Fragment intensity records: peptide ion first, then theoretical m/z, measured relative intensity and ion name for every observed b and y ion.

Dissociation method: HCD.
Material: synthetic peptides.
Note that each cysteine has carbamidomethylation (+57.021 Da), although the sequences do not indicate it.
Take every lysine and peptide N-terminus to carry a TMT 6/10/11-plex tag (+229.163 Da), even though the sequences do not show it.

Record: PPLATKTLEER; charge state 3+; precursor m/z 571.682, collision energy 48
175.119: 1.000 <y1>;
304.162: 0.700 <y2>;
327.223: 0.140 <b1>;
424.276: 0.050 <b2>;
433.204: 0.060 <y3>;
533.855: 0.070 <b6++>;
537.360: 0.220 <b3>;
546.288: 0.070 <y4>;
584.379: 0.060 <b7++>;
608.397: 0.140 <b4>;
647.336: 0.080 <y5>;
693.911: 0.060 <y10++>;
709.445: 0.060 <b5>;
1105.641: 0.030 <y7>;
1176.679: 0.020 <y8>;
1386.815: 0.090 <y10>

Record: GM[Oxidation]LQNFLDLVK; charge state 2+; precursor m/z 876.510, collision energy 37
287.192: 0.160 <b1>;
376.276: 1.000 <y1>;
434.227: 0.110 <b2>;
475.344: 0.290 <y2>;
547.311: 0.070 <b3>;
588.428: 0.710 <y3>;
675.370: 0.070 <b4>;
703.455: 0.310 <y4>;
789.413: 0.070 <b5>;
816.539: 0.250 <y5>;
936.481: 0.060 <b6>;
963.608: 0.180 <y6>;
1049.565: 0.040 <b7>;
1077.651: 0.210 <y7>;
1164.592: 0.130 <b8>;
1205.709: 0.110 <y8>;
1277.676: 0.050 <b9>;
1318.793: 0.090 <y9>;
1376.745: 0.050 <b10>

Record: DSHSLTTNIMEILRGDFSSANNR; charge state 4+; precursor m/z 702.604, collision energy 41
175.119: 0.180 <y1>;
285.148: 0.790 <b3++>;
289.162: 0.080 <y2>;
328.664: 1.000 <b4++>;
345.197: 0.220 <b1>;
385.206: 0.170 <b5++>;
432.229: 0.340 <b2>;
435.730: 0.070 <b6++>;
474.242: 0.040 <y4>;
543.275: 0.110 <b8++>;
561.274: 0.080 <y5>;
562.266: 0.060 <y10++>;
569.288: 0.330 <b3>;
618.808: 0.070 <y11++>;
648.306: 0.070 <y6>;
656.320: 0.280 <b4>;
675.350: 0.200 <y12++>;
739.871: 0.200 <y13++>;
769.404: 0.070 <b5>;
795.374: 0.310 <y7>;
805.391: 0.410 <y14++>;
861.933: 0.200 <y15++>;
870.452: 0.050 <b6>;
918.955: 0.190 <y16++>;
967.423: 0.140 <y9>;
969.479: 0.180 <y17++>;
1020.002: 0.160 <y18++>;
1076.544: 0.050 <y19++>

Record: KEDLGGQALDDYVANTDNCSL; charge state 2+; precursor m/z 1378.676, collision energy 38
219.134: 0.010 <y2>;
379.165: 0.060 <y3>;
493.208: 0.030 <y4>;
587.428: 0.150 <b1>;
716.471: 0.090 <b2>;
743.419: 0.290 <b10++>;
800.933: 1.000 <b11++>;
831.498: 0.460 <b3>;
882.464: 0.250 <b12++>;
931.999: 0.100 <b13++>;
944.582: 0.080 <b4>;
967.517: 0.030 <b14++>;
1001.603: 0.070 <b5>;
1024.539: 0.020 <b15++>;
1058.625: 0.070 <b6>;
1186.683: 0.150 <b7>;
1257.720: 0.090 <b8>;
1370.804: 0.030 <b9>;
1485.831: 0.050 <b10>;
1600.858: 0.060 <b11>

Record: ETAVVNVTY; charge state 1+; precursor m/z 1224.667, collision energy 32
283.129: 0.010 <y2>;
359.213: 0.120 <b1>;
460.260: 0.160 <b2>;
531.298: 0.660 <b3>;
630.366: 1.000 <b4>;
729.434: 0.600 <b5>;
843.477: 0.770 <b6>;
942.546: 0.360 <b7>;
1043.593: 0.200 <b8>

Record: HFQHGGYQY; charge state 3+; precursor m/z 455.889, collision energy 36
182.081: 0.520 <y1>;
184.118: 0.020 <b1++>;
321.682: 0.100 <b3++>;
367.229: 0.400 <b1>;
390.211: 0.290 <b4++>;
418.722: 0.700 <b5++>;
447.233: 0.870 <b6++>;
514.298: 0.500 <b2>;
528.764: 0.070 <b7++>;
642.356: 1.000 <b3>;
779.415: 0.060 <b4>;
836.436: 0.010 <b5>;
893.458: 0.030 <b6>

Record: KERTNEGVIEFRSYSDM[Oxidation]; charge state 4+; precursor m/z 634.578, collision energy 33
166.053: 0.610 <y1>;
281.080: 0.190 <y2>;
294.218: 0.050 <b1++>;
358.739: 0.050 <b2++>;
363.226: 0.020 <b5+++>;
368.112: 0.060 <y3>;
406.240: 0.120 <b6+++>;
425.247: 0.350 <b7+++>;
436.790: 0.030 <b3++>;
458.270: 0.510 <b8+++>;
487.313: 0.010 <b4++>;
495.965: 0.290 <b9+++>;
538.979: 0.320 <b10+++>;
544.335: 0.030 <b5++>;
587.428: 0.020 <b1>;
588.002: 0.030 <b11+++>;
608.856: 0.110 <b6++>;
637.367: 0.560 <b7++>;
640.035: 0.170 <b12+++>;
669.046: 0.080 <b13+++>;
686.901: 0.780 <b8++>;
723.400: 0.210 <b14+++>;
752.411: 0.330 <b15+++>;
774.309: 0.040 <y6>;
790.753: 1.000 <b16+++>;
807.964: 0.190 <b10++>;
881.499: 0.030 <b11++>;
921.377: 0.100 <y7>;
1050.420: 0.130 <y8>;
1163.504: 0.040 <y9>

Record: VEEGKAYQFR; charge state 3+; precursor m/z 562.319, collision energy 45
175.119: 1.000 <y1>;
322.187: 0.190 <y2>;
329.239: 0.430 <b1>;
450.246: 0.140 <y3>;
458.281: 0.430 <b2>;
501.305: 0.800 <b5++>;
521.306: 0.010 <y6++>;
536.824: 0.630 <b6++>;
549.817: 0.150 <y7++>;
587.324: 0.240 <b3>;
613.309: 0.180 <y4>;
614.338: 0.110 <y8++>;
618.355: 0.190 <b7++>;
644.345: 0.170 <b4>;
678.859: 0.130 <y9++>;
682.385: 0.090 <b8++>;
684.346: 0.220 <y5>;
1098.626: 0.070 <y7>;
1227.668: 0.040 <y8>;
1356.711: 0.150 <y9>

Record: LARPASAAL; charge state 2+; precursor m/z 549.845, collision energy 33
132.102: 0.230 <y1>;
203.139: 0.370 <y2>;
343.254: 0.200 <b1>;
369.745: 0.090 <b5++>;
413.261: 0.190 <b6++>;
414.291: 0.070 <b2>;
448.779: 0.410 <b7++>;
484.298: 1.000 <b8++>;
529.298: 0.160 <y6>;
570.393: 0.160 <b3>;
756.436: 0.240 <y8>;
896.552: 0.080 <b7>;
967.589: 0.050 <b8>